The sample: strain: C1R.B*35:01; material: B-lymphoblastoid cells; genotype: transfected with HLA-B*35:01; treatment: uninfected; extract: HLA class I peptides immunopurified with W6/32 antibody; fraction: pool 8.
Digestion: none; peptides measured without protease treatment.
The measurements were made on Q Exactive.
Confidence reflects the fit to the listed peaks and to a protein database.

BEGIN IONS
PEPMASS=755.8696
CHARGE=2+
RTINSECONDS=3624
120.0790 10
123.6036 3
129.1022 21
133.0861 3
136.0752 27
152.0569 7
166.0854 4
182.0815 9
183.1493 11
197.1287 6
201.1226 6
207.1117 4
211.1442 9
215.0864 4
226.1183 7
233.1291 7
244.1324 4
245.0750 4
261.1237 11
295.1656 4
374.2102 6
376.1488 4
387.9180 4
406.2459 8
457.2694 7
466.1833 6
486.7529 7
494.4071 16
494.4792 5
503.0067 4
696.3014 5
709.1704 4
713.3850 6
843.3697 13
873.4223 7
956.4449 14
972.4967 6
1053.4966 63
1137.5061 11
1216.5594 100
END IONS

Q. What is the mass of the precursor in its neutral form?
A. 1509.725 Da, obtained as 2 × (m/z − 1.00728).

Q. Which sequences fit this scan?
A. YPLFQSHVEDLY
Match probability: 0.99

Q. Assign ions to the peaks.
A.
1216.5594	b10
136.0752	imm(Y)
261.1237	b2
183.1493	int. PL-CO
1137.5061	y9
120.0790	imm(F)
211.1442	int. PL
182.0815	y1
486.7529	b8 2+
233.1291	a2
873.4223	b7
972.4967	b8
374.2102	b3
245.0750	int. ED
295.1656	y2

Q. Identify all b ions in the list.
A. b2, b3, b7, b8 and b10.

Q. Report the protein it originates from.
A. General transcription factor II-I (GTF2I, P78347), residues 387 to 398.

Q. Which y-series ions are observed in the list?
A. y1, y2 and y9.

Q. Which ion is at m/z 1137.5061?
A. mz=1137.5061; ion=y9; description=the last 9 residues (FQSHVEDLY), charge 1+